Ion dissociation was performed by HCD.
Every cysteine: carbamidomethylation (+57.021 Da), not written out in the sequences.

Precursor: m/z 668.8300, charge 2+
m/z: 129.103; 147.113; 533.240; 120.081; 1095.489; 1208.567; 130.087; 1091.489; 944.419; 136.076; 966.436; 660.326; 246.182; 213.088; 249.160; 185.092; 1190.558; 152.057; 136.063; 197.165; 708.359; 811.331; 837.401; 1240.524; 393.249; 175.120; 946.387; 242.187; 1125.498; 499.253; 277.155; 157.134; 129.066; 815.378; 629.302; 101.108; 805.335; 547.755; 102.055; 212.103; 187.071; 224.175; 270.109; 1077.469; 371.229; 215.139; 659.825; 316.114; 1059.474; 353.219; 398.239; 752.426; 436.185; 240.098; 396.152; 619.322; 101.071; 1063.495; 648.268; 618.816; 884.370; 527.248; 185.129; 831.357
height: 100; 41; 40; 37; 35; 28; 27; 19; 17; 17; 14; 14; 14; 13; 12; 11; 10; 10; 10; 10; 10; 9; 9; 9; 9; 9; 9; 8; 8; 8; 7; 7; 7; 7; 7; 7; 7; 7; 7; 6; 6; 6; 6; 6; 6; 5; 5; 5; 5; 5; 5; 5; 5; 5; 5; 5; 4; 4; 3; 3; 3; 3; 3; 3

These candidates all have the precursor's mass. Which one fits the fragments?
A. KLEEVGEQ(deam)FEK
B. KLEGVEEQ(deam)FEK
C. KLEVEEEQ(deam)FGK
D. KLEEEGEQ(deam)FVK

D, which is KLEEEGEQ(deam)FVK.

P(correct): 90%
Peak labels: 101.11 is a1, 102.06 is E immonium, 120.08 is F immonium, 129.10 is y1-H2O, 130.09 is y1-NH3, 147.11 is y1, 187.07 is internal EG, 224.18 is b2-H2O, 242.19 is b2, 246.18 is y2, 316.11 is internal EEG, 353.22 is b3-H2O, 371.23 is b3, 393.25 is y3, 659.83 is parent-H2O(2+), 660.33 is parent-NH3(2+), 708.36 is y6, 815.38 is b7, 837.40 is y7, 944.42 is b8, 966.44 is y8, 1063.50 is a9, 1077.47 is y9-H2O, 1091.49 is b9, 1095.49 is y9, 1190.56 is b10, 1208.57 is y10